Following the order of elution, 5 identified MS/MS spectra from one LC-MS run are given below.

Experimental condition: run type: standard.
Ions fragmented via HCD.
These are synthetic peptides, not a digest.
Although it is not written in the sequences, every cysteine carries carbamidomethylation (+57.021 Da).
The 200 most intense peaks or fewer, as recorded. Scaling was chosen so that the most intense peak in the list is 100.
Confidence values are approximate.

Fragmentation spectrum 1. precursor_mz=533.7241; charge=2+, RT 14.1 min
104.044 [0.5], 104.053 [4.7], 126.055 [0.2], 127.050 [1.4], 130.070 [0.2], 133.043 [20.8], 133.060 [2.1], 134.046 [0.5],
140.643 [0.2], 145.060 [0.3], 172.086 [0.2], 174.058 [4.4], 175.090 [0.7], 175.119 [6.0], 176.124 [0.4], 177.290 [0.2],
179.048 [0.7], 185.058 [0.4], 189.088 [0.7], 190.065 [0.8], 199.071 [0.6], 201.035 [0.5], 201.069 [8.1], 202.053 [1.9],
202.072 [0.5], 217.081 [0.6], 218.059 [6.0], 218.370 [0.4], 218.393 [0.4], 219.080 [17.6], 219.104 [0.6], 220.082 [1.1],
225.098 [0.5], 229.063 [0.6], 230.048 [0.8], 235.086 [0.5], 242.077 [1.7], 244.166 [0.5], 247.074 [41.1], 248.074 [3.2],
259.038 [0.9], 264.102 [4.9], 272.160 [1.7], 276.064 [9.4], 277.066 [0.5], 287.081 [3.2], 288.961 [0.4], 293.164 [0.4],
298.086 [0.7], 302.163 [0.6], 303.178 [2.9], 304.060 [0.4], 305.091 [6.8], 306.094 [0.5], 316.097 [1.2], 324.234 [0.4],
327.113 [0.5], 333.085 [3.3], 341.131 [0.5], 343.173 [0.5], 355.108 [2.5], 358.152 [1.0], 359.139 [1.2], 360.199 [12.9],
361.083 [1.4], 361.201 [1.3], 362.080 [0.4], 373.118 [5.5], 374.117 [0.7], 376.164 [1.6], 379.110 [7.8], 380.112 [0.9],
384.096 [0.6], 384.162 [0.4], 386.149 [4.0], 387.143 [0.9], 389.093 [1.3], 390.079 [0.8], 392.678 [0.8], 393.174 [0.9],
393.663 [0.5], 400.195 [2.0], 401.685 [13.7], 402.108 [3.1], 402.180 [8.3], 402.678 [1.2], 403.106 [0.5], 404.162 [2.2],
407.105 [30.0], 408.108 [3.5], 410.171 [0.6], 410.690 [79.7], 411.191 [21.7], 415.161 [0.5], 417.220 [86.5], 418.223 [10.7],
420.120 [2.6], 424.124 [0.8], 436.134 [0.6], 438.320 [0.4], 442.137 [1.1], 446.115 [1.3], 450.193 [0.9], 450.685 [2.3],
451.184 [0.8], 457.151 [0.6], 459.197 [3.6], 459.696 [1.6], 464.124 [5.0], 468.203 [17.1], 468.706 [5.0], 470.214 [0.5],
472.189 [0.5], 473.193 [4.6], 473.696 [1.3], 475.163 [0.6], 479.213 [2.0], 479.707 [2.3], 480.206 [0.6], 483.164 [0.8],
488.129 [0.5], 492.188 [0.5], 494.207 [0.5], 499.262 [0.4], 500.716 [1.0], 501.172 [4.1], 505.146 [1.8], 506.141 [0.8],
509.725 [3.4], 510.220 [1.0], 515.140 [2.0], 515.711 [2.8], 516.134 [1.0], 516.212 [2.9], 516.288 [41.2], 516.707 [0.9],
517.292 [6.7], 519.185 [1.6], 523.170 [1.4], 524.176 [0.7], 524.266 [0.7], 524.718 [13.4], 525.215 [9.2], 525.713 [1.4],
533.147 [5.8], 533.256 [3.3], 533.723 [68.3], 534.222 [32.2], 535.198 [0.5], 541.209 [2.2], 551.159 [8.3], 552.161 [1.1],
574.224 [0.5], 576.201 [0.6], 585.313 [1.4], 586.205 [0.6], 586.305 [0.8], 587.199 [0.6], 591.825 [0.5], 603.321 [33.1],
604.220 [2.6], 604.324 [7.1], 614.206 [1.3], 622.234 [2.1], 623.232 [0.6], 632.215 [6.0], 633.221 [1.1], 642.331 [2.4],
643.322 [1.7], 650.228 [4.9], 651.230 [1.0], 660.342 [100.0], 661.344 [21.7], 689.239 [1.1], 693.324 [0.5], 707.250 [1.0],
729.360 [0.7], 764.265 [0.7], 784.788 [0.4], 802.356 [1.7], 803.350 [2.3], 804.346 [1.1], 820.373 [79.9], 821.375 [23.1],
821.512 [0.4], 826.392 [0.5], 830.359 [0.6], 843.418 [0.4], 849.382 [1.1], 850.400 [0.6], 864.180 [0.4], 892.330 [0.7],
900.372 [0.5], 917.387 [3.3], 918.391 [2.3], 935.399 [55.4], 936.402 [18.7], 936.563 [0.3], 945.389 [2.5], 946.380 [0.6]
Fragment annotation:
m/z 175.12: y1 +R
m/z 303.18: y2 +Q
m/z 360.20: y3 +G
m/z 417.22: y4 +G
m/z 516.29: y5 +V
m/z 603.32: y6 +S
m/z 302.16: y6^2
m/z 660.34: y7 +G
m/z 820.37: y8 +C
m/z 410.69: y8^2
m/z 935.40: y9 +D
m/z 468.20: y9^2
m/z 247.07: b2 +MD
m/z 407.11: b3 +C
m/z 464.12: b4 +G
m/z 551.16: b5 +S
m/z 650.23: b6 +V
m/z 707.25: b7 +G
m/z 764.27: b8 +G
m/z 892.33: b9 +Q
m/z 343.17: y3-NH3
m/z 400.20: y4-NH3
m/z 499.26: y5-NH3
m/z 585.31: y6-H2O
m/z 642.33: y7-H2O
m/z 802.36: y8-H2O
m/z 803.35: y8-NH3
m/z 401.69: y8-H2O^2
m/z 402.18: y8-NH3^2
m/z 917.39: y9-H2O
m/z 459.20: y9-H2O^2
m/z 229.06: b2-H2O
m/z 389.09: b3-H2O
m/z 446.12: b4-H2O
m/z 632.22: b6-H2O
m/z 689.24: b7-H2O
m/z 219.08: a2
m/z 379.11: a3
m/z 436.13: a4
m/z 622.23: a6
m/z 524.72: p-H2O^2
m/z 533.72: p^2
m/z 127.05: int GS-H2O
m/z 145.06: int GS
m/z 190.07: int CG-CO
m/z 218.06: int CG
m/z 276.06: int DC
m/z 287.08: int CGS-H2O
m/z 305.09: int CGS
m/z 333.09: int DCG
m/z 404.16: int CGSV
m/z 420.12: int DCGS
m/z 104.05: immonium M
m/z 133.04: immonium C(cam)
m/z 134.05: immonium C(cam)+i
m/z 176.12: y1+i
m/z 220.08: a2+i
m/z 277.07: int DC+i
m/z 306.09: int CGS+i
m/z 361.20: y3+i
m/z 380.11: a3+i
m/z 402.68: y8-NH3^2+i
m/z 408.11: b3+i
m/z 411.19: y8^2+i
m/z 418.22: y4+i
m/z 459.70: y9-H2O^2+i
m/z 468.71: y9^2+i
m/z 517.29: y5+i
m/z 525.22: p-H2O^2+i
m/z 525.71: p-H2O^2+2i
m/z 534.22: p^2+i
m/z 552.16: b5+i
m/z 604.32: y6+i
m/z 623.23: a6+i
m/z 633.22: b6-H2O+i
m/z 651.23: b6+i
m/z 661.34: y7+i
m/z 804.35: y8-NH3+i
m/z 821.38: y8+i
m/z 918.39: y9-H2O+i
m/z 936.40: y9+i
Candidate sequences: {"MDCGSVGGQR": "99%"}
Precursor neutral mass: 1065.434 Da

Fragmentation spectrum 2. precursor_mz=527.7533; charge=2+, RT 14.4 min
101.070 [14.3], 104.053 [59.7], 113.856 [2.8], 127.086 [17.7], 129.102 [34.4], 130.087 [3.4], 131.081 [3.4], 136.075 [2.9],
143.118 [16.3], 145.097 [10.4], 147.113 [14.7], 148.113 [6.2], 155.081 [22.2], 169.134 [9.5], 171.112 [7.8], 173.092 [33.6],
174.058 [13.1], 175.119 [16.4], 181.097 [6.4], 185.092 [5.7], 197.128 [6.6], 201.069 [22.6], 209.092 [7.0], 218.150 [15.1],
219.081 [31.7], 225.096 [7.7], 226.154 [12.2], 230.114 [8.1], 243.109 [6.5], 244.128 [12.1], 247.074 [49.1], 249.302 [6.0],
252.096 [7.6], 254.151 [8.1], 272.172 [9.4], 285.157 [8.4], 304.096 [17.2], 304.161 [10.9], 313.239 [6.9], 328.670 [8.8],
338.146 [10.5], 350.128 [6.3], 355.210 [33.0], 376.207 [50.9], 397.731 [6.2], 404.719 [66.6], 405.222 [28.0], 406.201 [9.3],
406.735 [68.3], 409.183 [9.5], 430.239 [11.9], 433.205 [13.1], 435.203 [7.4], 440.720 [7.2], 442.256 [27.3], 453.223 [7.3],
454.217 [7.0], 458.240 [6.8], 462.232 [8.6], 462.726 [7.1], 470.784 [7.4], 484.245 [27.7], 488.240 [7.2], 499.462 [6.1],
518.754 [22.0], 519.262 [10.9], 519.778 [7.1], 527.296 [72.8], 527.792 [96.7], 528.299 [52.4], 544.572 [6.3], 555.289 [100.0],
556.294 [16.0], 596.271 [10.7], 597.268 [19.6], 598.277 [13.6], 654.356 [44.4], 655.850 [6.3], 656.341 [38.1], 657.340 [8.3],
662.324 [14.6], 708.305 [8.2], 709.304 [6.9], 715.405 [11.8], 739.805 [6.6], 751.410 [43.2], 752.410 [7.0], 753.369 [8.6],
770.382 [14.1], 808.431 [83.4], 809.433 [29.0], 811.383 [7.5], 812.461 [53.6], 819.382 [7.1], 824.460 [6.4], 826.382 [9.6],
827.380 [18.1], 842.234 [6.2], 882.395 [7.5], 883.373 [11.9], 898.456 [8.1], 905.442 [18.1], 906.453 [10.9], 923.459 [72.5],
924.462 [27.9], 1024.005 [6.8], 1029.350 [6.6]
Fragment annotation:
m/z 147.11: y1 +K
m/z 218.15: y2 +A
m/z 355.21: y3 +H
m/z 555.29: y5 +AE
m/z 654.36: y6 +V
m/z 751.41: y7 +P
m/z 376.21: y7^2
m/z 808.43: y8 +G
m/z 404.72: y8^2
m/z 923.46: y9 +D
m/z 462.23: y9^2
m/z 247.07: b2 +MD
m/z 304.10: b3 +G
m/z 129.10: y1-H2O
m/z 130.09: y1-NH3
m/z 905.44: y9-H2O
m/z 453.22: y9-H2O^2
m/z 219.08: a2
m/z 127.09: int GP-CO
m/z 143.12: int VA-CO
m/z 155.08: int GP
m/z 169.13: int PV-CO
m/z 171.11: int VA
m/z 197.13: int PV
m/z 254.15: int GPV
m/z 338.15: int AEH
m/z 409.18: int AEHA
m/z 104.05: immonium M
m/z 405.22: y8^2+i
m/z 556.29: y5+i
m/z 752.41: y7+i
m/z 809.43: y8+i
m/z 906.45: y9-H2O+i
m/z 924.46: y9+i
Candidate sequences: {"MDGPVAEHAK": "99%"}
Precursor neutral mass: 1053.492 Da

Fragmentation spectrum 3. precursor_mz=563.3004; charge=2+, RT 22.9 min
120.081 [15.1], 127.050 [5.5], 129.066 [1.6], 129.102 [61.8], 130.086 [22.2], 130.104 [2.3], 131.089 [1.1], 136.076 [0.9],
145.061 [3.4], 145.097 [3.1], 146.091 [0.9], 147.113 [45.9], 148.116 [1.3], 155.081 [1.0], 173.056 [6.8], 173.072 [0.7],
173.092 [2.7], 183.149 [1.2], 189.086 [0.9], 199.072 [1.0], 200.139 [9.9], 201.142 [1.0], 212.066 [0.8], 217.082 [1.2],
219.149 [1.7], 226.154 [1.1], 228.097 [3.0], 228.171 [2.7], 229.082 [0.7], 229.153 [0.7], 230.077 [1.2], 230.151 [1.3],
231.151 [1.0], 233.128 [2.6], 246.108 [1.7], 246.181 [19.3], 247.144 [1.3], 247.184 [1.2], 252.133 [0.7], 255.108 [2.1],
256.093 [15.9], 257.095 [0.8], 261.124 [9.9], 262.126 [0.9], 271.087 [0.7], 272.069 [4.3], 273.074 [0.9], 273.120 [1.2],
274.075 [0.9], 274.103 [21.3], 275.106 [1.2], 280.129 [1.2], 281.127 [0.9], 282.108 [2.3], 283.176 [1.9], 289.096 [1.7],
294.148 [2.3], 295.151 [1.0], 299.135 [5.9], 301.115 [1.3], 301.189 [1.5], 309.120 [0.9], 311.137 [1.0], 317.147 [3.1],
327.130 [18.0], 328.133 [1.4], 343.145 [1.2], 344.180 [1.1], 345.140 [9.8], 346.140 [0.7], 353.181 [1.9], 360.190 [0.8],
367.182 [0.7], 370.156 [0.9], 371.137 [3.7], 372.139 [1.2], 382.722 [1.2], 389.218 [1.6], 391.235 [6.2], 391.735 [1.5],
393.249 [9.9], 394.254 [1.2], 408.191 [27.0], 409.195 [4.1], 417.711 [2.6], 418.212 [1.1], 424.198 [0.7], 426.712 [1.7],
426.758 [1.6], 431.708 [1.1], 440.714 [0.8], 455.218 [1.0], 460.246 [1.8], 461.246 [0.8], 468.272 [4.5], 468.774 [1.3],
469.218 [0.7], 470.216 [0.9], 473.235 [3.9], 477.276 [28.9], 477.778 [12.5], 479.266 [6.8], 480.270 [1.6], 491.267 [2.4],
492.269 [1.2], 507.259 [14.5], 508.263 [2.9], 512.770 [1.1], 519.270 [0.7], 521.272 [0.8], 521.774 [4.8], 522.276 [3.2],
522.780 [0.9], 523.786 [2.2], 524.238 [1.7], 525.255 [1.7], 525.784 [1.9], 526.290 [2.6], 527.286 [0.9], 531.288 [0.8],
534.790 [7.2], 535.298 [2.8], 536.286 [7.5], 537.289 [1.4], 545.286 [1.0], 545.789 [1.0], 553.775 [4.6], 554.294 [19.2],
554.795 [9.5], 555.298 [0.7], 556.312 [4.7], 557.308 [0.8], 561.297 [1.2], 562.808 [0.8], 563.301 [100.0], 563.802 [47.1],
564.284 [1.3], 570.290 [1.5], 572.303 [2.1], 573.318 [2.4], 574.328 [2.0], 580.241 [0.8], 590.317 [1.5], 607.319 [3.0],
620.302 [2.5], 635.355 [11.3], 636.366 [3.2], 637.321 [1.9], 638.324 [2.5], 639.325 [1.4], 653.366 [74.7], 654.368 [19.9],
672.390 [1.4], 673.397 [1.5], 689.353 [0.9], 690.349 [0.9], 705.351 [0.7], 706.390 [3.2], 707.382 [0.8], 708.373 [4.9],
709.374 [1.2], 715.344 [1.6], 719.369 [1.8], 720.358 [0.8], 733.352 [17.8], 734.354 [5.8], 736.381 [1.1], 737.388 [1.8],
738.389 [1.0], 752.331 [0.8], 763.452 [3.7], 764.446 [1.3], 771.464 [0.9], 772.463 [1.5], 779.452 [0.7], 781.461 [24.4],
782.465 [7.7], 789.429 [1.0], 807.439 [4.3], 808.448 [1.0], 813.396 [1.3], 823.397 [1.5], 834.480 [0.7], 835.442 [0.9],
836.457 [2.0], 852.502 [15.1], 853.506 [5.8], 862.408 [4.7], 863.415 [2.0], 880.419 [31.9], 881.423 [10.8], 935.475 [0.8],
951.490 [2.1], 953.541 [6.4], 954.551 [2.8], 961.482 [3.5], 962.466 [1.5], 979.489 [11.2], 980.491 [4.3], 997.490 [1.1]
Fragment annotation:
m/z 147.11: y1 +K
m/z 246.18: y2 +V
m/z 393.25: y3 +F
m/z 556.31: y4 +Y
m/z 653.37: y5 +P
m/z 781.46: y6 +K
m/z 391.24: y6^2
m/z 852.50: y7 +A
m/z 953.54: y8 +T
m/z 477.28: y8^2
m/z 534.79: y9^2 +D
m/z 173.06: b2 +GD
m/z 274.10: b3 +T
m/z 345.14: b4 +A
m/z 473.24: b5 +K
m/z 570.29: b6 +P
m/z 733.35: b7 +Y
m/z 367.18: b7^2
m/z 880.42: b8 +F
m/z 440.71: b8^2
m/z 979.49: b9 +V
m/z 129.10: y1-H2O
m/z 130.09: y1-NH3
m/z 228.17: y2-H2O
m/z 229.15: y2-NH3
m/z 382.72: y6-NH3^2
m/z 468.27: y8-H2O^2
m/z 525.78: y9-H2O^2
m/z 256.09: b3-H2O
m/z 327.13: b4-H2O
m/z 715.34: b7-H2O
m/z 862.41: b8-H2O
m/z 431.71: b8-H2O^2
m/z 961.48: b9-H2O
m/z 962.47: b9-NH3
m/z 145.06: a2
m/z 246.11: a3
m/z 317.15: a4
m/z 951.49: a9
m/z 554.29: p-H2O^2
m/z 563.30: p^2
m/z 145.10: int TA-CO
m/z 155.08: int TA-H2O
m/z 173.09: int TA
m/z 189.09: int DT-CO
m/z 199.07: int DT-H2O
m/z 200.14: int AK
m/z 217.08: int DT
m/z 219.15: int FV-CO
m/z 226.15: int KP
m/z 233.13: int PY-CO
m/z 247.14: int FV
m/z 261.12: int PY
m/z 283.18: int TAK-H2O
m/z 301.19: int TAK
m/z 311.14: int YF
m/z 389.22: int KPY
m/z 408.19: int PYF
m/z 507.26: int PYFV
m/z 536.29: int KPYF
m/z 120.08: immonium F
m/z 136.08: immonium Y
m/z 130.10: y1-H2O+i
m/z 131.09: y1-NH3+i
m/z 148.12: y1+i
m/z 201.14: int AK+i
m/z 247.18: y2+i
m/z 257.10: b3-H2O+i
m/z 262.13: int PY+i
m/z 275.11: b3+i
m/z 328.13: b4-H2O+i
m/z 346.14: b4+i
m/z 391.74: y6^2+i
m/z 394.25: y3+i
m/z 409.20: int PYF+i
m/z 468.77: y8-H2O^2+i
m/z 477.78: y8^2+i
m/z 508.26: int PYFV+i
m/z 537.29: int KPYF+i
m/z 554.80: p-H2O^2+i
m/z 555.30: p-H2O^2+2i
m/z 563.80: p^2+i
m/z 654.37: y5+i
m/z 734.35: b7+i
m/z 782.47: y6+i
m/z 853.51: y7+i
m/z 863.42: b8-H2O+i
m/z 881.42: b8+i
m/z 954.55: y8+i
m/z 980.49: b9+i
Candidate sequences: {"GDTAKPYFVK": "99%"}
Precursor neutral mass: 1124.586 Da

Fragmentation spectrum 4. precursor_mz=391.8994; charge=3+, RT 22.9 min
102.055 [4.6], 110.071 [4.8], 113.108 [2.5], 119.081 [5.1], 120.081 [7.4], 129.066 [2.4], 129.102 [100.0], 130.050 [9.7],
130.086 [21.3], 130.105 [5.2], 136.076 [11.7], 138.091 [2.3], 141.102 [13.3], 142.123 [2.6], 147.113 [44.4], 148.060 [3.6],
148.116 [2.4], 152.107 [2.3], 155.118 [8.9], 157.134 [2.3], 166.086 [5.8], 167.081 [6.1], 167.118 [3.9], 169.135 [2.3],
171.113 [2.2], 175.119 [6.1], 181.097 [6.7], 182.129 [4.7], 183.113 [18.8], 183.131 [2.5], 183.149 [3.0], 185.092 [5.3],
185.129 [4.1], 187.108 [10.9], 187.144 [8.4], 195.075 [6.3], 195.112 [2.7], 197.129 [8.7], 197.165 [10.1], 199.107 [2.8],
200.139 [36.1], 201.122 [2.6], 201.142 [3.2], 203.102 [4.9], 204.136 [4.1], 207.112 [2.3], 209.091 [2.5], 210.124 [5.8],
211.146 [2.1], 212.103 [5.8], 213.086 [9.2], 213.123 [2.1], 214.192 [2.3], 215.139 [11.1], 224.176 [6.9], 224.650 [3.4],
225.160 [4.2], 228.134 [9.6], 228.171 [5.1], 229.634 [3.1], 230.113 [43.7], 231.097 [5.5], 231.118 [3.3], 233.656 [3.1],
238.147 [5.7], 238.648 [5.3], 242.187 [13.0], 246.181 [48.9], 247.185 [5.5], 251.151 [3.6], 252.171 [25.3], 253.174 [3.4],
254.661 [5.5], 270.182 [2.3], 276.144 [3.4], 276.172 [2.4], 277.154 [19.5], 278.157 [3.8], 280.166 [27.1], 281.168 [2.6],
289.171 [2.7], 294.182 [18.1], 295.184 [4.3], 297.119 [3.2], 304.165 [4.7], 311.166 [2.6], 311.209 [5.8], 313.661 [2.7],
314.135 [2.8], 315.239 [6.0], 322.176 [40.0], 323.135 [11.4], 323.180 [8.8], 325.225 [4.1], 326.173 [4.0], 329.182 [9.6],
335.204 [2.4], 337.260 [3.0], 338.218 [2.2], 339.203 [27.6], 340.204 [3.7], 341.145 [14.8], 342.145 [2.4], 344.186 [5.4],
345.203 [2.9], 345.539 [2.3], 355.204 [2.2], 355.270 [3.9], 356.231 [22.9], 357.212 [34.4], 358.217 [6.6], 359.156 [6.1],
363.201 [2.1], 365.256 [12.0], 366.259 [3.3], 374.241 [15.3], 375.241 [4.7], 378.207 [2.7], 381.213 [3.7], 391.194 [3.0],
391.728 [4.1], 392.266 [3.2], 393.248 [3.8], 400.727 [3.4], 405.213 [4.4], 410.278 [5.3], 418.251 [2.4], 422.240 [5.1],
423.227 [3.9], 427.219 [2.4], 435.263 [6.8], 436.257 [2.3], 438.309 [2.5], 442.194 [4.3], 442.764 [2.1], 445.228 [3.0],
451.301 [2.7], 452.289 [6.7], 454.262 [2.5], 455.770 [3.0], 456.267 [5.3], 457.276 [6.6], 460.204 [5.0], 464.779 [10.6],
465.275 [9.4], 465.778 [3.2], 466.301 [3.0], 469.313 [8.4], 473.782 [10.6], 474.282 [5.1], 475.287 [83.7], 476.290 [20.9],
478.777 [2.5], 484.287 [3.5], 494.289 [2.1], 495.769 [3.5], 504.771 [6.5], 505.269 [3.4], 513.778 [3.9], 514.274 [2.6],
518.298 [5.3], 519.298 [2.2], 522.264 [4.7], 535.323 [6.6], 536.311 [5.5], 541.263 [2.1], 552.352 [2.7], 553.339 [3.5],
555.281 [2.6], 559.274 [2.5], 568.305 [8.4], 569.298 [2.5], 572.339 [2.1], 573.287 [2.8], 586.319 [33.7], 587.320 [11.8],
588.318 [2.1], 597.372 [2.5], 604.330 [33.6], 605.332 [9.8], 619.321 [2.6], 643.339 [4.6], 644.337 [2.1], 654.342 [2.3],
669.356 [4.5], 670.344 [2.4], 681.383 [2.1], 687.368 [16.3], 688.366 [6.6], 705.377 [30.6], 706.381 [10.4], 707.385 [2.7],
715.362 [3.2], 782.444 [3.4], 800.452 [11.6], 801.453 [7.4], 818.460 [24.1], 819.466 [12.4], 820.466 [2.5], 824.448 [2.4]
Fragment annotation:
m/z 147.11: y1 +K
m/z 246.18: y2 +V
m/z 374.24: y3 +Q
m/z 475.29: y4 +T
m/z 238.15: y4^2
m/z 604.33: y5 +E
m/z 705.38: y6 +T
m/z 818.46: y7 +L
m/z 473.78: y8^2 +K
m/z 228.13: b2 +NL
m/z 356.23: b3 +K
m/z 469.31: b4 +L
m/z 800.45: b7 +TET
m/z 400.73: b7^2
m/z 129.10: y1-H2O
m/z 130.09: y1-NH3
m/z 228.17: y2-H2O
m/z 357.21: y3-NH3
m/z 457.28: y4-H2O
m/z 229.63: y4-NH3^2
m/z 586.32: y5-H2O
m/z 687.37: y6-H2O
m/z 344.19: y6-H2O^2
m/z 464.78: y8-H2O^2
m/z 210.12: b2-H2O
m/z 338.22: b3-H2O
m/z 339.20: b3-NH3
m/z 451.30: b4-H2O
m/z 452.29: b4-NH3
m/z 552.35: b5-H2O
m/z 553.34: b5-NH3
m/z 782.44: b7-H2O
m/z 200.14: a2
m/z 187.14: int LT-CO
m/z 197.13: int LT-H2O
m/z 203.10: int TE-CO
m/z 212.10: int TQ-H2O
m/z 213.09: int TE-H2O
m/z 214.19: int LK-CO
m/z 215.14: int LT
m/z 230.11: int TQ
m/z 231.10: int TE
m/z 242.19: int LK
m/z 329.18: int TQV
m/z 341.15: int ETQ-H2O
m/z 355.27: int LKL
m/z 359.16: int ETQ
m/z 445.23: int LTET
m/z 460.20: int TETQ
m/z 102.06: immonium E
m/z 130.11: y1-H2O+i
m/z 148.12: y1+i
m/z 201.14: a2+i
m/z 231.12: int TQ+i
m/z 247.19: y2+i
m/z 340.20: b3-NH3+i
m/z 342.15: int ETQ-H2O+i
m/z 358.22: y3-NH3+i
m/z 375.24: y3+i
m/z 474.28: y8^2+i
m/z 476.29: y4+i
m/z 587.32: y5-H2O+i
m/z 605.33: y5+i
m/z 688.37: y6-H2O+i
m/z 706.38: y6+i
m/z 707.39: y6+2i
m/z 801.45: b7+i
m/z 819.47: y7+i
m/z 820.47: y7+2i
Candidate sequences: {"NLKLTETQVK": "99%"}
Precursor neutral mass: 1172.676 Da

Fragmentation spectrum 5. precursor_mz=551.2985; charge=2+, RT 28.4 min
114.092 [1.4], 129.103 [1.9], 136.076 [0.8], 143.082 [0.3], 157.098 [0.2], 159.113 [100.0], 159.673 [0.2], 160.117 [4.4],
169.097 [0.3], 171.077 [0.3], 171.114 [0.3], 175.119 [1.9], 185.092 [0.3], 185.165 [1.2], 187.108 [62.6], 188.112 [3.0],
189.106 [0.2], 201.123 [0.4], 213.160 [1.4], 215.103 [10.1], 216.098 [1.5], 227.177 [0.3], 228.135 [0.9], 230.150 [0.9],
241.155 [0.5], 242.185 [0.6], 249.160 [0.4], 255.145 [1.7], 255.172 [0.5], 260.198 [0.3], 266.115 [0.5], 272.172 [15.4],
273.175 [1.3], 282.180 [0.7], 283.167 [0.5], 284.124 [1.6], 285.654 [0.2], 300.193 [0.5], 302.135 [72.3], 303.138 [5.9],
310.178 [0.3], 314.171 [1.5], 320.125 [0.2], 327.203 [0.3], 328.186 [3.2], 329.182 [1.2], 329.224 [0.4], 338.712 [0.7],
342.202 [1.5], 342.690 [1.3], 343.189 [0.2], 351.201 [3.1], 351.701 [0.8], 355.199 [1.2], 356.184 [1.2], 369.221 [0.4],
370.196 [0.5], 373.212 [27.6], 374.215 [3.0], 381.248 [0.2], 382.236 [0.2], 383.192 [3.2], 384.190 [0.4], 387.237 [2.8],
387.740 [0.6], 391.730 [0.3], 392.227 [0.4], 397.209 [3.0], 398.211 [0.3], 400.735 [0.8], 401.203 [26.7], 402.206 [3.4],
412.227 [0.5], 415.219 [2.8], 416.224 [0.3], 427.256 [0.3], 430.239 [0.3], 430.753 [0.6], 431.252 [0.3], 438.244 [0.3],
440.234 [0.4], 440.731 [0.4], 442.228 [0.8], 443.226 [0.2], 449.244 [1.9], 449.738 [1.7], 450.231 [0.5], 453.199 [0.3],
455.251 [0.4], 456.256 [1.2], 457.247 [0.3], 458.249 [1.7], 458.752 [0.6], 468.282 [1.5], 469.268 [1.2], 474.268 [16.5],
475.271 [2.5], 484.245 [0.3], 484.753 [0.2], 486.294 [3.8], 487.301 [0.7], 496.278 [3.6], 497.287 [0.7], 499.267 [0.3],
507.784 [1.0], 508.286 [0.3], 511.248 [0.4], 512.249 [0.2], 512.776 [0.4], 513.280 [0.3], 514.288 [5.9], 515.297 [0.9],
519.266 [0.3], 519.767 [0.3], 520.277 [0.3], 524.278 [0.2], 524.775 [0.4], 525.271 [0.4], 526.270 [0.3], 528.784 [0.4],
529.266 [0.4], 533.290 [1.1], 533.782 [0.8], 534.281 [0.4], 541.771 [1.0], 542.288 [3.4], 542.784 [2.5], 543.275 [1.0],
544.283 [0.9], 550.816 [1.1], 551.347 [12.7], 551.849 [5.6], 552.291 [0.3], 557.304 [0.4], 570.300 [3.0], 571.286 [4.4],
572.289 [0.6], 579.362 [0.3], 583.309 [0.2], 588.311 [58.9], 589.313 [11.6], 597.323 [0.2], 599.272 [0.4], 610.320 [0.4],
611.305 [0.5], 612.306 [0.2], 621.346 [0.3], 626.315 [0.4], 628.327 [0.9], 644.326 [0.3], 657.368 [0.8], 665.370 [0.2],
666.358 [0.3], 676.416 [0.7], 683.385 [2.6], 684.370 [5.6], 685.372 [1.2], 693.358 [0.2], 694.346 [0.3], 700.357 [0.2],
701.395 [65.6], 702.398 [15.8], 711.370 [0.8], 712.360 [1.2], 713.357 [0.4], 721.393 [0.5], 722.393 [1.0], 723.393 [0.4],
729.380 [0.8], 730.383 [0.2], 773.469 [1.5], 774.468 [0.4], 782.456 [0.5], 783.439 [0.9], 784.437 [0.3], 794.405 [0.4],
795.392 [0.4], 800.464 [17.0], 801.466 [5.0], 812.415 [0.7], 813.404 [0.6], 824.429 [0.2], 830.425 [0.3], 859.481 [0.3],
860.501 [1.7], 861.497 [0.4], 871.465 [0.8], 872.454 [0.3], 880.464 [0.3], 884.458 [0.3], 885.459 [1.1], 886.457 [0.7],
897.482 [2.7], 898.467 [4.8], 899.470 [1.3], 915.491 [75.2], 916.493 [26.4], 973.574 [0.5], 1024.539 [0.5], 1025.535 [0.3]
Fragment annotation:
m/z 175.12: y1 +R
m/z 272.17: y2 +P
m/z 474.27: y4 +TT
m/z 588.31: y5 +N
m/z 701.40: y6 +L
m/z 351.20: y6^2
m/z 800.46: y7 +V
m/z 400.74: y7^2
m/z 915.49: y8 +D
m/z 458.25: y8^2
m/z 507.78: y9^2 +V
m/z 187.11: b2 +SV
m/z 302.14: b3 +D
m/z 401.20: b4 +V
m/z 514.29: b5 +L
m/z 628.33: b6 +N
m/z 729.38: b7 +T
m/z 830.43: b8 +T
m/z 255.15: y2-NH3
m/z 456.26: y4-H2O
m/z 570.30: y5-H2O
m/z 571.29: y5-NH3
m/z 285.65: y5-H2O^2
m/z 683.39: y6-H2O
m/z 684.37: y6-NH3
m/z 342.69: y6-NH3^2
m/z 782.46: y7-H2O
m/z 783.44: y7-NH3
m/z 391.73: y7-H2O^2
m/z 897.48: y8-H2O
m/z 898.47: y8-NH3
m/z 449.24: y8-H2O^2
m/z 449.74: y8-NH3^2
m/z 499.27: y9-NH3^2
m/z 169.10: b2-H2O
m/z 284.12: b3-H2O
m/z 383.19: b4-H2O
m/z 496.28: b5-H2O
m/z 610.32: b6-H2O
m/z 611.31: b6-NH3
m/z 711.37: b7-H2O
m/z 812.42: b8-H2O
m/z 813.40: b8-NH3
m/z 159.11: a2
m/z 486.29: a5
m/z 185.17: int VL-CO
m/z 213.16: int VL
m/z 215.10: int VD
m/z 216.10: int NT
m/z 228.14: int LN
m/z 314.17: int VDV
m/z 327.20: int VLN
m/z 328.19: int DVL
m/z 329.18: int LNT
m/z 427.26: int VDVL
m/z 442.23: int DVLN
m/z 160.12: a2+i
m/z 188.11: b2+i
m/z 273.18: y2+i
m/z 303.14: b3+i
m/z 343.19: y6-NH3^2+i
m/z 351.70: y6^2+i
m/z 402.21: b4+i
m/z 458.75: y8^2+i
m/z 475.27: y4+i
m/z 487.30: a5+i
m/z 508.29: y9^2+i
m/z 572.29: y5-NH3+i
m/z 589.31: y5+i
m/z 612.31: b6-NH3+i
m/z 685.37: y6-NH3+i
m/z 702.40: y6+i
m/z 730.38: b7+i
m/z 784.44: y7-NH3+i
m/z 801.47: y7+i
m/z 899.47: y8-NH3+i
m/z 916.49: y8+i
Candidate sequences: {"SVDVLNTTPR": "99%"}
Precursor neutral mass: 1100.582 Da
Probable co-eluting peptide: KLSPPPLPPR (2+), giving b2 242.19, y5 579.36, y6 676.42, y7 773.47, y8 860.50